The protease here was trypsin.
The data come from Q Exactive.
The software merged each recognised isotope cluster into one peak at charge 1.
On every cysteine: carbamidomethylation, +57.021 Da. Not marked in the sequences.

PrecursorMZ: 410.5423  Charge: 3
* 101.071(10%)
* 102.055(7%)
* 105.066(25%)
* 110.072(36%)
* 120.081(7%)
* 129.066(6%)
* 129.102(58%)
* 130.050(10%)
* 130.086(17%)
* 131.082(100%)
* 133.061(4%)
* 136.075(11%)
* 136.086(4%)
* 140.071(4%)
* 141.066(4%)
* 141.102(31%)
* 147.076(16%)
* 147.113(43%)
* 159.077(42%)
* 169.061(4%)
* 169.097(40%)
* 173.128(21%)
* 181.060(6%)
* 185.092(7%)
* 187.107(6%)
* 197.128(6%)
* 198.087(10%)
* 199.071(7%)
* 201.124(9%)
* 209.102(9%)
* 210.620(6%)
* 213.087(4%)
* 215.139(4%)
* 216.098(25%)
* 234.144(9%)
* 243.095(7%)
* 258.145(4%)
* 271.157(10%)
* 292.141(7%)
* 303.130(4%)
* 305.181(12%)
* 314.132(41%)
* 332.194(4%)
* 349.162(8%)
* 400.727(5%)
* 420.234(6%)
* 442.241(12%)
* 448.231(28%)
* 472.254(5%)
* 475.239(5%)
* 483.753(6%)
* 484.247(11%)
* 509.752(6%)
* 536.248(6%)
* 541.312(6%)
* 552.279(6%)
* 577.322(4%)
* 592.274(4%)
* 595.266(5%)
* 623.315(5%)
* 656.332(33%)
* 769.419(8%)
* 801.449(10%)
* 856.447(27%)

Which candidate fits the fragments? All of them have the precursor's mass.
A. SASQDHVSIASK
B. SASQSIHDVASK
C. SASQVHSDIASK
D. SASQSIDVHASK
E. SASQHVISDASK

Choice D (SASQSIDVHASK). Matching b and y ions: 5 for A, 7 for B, 6 for C, 10 for D and 5 for E.

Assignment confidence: firm
Assigned peaks: 101.071 -> Q immonium | 110.072 -> H immonium | 129.102 -> y1-H2O | 130.086 -> y1-NH3 | 131.082 -> a2 | 141.066 -> b2-H2O | 147.113 -> y1 | 159.077 -> b2 | 173.128 -> internal-SI-CO | 198.087 -> internal-SQ-H2O | 201.124 -> internal-SI | 209.102 -> internal-HA | 216.098 -> internal-SQ | 234.144 -> y2 | 271.157 -> y5(2+) | 303.130 -> internal-SQS | 305.181 -> y3 | 442.241 -> y4 | 483.753 -> y9-H2O(2+) | 484.247 -> y9-NH3(2+) | 541.312 -> y5 | 656.332 -> y6 | 769.419 -> y7 | 856.447 -> y8